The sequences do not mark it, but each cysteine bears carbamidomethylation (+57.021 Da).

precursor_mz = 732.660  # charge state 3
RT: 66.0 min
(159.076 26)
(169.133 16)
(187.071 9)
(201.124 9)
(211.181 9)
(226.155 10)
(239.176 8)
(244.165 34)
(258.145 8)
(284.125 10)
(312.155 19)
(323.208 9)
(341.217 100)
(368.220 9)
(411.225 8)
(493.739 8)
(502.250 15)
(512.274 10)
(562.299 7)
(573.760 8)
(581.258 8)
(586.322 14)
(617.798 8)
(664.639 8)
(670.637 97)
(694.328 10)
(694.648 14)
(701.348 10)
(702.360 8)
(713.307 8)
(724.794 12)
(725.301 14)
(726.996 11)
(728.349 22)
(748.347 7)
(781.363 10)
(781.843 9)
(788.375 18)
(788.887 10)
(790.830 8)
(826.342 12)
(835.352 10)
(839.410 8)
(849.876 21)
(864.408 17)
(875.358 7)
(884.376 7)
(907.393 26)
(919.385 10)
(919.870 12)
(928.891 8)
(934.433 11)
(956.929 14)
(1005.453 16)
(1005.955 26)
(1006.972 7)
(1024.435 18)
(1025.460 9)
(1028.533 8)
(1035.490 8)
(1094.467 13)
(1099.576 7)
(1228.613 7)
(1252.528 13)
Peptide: DAPVDHLGTEHCYDSSAPPK
Match probability: 99%
Monoisotopic mass: 2194.9589 Da; Cleavages seen: 12 of 19; Source protein: Endonuclease III-like protein 1 (NTHL1, P78549)
Peak annotations: 159.076 a2, 187.071 b2, 226.155 y2-H2O, 244.165 y2, 284.125 b3, 312.155 internal-PVD, 323.208 y3-H2O, 341.217 y3, 562.299 internal-PVDHL, 581.258 y10++, 586.322 y6, 670.637 y18+++, 701.348 y7, 726.996 precursor-NH3+++, 781.363 y14++, 849.876 y15++, 864.408 y8, 907.393 y16++, 919.385 b17-H2O++, 956.929 y17++, 1005.453 y18++, 1005.955 y18++ isotope, 1024.435 y9, 1035.490 b10

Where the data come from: The biological source of the sample is Homo sapiens. Conditions of this sample: strain: K562; treatment: none (nuclear proteome); extract: nuclear extract, FASP digest; method: label-free, SAX fractionation; fraction: SAX pH 8. Protein digestion was performed with trypsin. These are HCD spectra.